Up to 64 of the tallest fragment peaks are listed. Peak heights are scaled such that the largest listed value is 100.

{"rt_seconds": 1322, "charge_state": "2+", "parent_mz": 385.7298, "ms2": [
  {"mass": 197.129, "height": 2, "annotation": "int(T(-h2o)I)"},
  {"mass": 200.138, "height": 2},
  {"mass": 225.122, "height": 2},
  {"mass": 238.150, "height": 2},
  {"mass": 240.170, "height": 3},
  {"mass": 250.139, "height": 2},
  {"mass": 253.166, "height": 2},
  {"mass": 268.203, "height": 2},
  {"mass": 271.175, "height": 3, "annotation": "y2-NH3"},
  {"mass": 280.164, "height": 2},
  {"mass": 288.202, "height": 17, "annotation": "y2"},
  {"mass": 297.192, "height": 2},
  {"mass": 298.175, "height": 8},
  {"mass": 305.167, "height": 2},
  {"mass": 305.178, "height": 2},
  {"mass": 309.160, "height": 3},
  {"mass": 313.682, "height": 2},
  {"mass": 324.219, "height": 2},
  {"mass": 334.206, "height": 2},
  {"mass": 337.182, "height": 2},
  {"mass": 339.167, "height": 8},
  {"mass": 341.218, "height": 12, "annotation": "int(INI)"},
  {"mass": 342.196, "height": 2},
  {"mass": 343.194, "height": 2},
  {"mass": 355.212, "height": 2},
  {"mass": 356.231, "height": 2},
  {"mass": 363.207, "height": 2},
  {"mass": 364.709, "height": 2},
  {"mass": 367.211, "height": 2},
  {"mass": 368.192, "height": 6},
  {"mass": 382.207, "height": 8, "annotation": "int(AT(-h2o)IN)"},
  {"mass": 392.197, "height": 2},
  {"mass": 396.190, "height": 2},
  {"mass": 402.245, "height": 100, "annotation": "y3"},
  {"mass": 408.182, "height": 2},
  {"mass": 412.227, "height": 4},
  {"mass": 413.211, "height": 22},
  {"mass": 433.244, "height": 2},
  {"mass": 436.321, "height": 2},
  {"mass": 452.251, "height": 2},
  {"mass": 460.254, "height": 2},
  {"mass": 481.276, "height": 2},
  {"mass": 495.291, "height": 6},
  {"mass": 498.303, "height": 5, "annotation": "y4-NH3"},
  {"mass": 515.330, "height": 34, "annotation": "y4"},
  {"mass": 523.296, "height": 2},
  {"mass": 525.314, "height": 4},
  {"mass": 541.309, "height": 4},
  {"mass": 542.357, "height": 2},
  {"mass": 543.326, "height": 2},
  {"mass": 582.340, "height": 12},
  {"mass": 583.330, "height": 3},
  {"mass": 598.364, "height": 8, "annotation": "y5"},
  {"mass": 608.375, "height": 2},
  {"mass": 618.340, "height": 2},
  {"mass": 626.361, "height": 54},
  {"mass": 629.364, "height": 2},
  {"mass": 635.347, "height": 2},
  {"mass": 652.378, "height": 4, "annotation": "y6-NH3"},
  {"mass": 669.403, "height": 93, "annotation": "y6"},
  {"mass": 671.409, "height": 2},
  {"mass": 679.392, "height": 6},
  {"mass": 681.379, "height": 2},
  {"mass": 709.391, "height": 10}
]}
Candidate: TAT(-h2o)INIR [highly likely, 90%]
Molecular formula: C33H59N11O10
Calculated monoisotopic mass: 769.4446 Da
Mass error: +0.5 ppm
Explained intensity: 56%
Cleavages seen: 5 of 6
Protein's organism: Flavobacterium johnsoniae
Order taken from the database: I6-R7

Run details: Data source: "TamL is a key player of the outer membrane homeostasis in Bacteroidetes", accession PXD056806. Species sampled: Flavobacterium johnsoniae. Sample details: medium: CYE medium. Protease for the digest: trypsin. The instrument used was timsTOF Pro.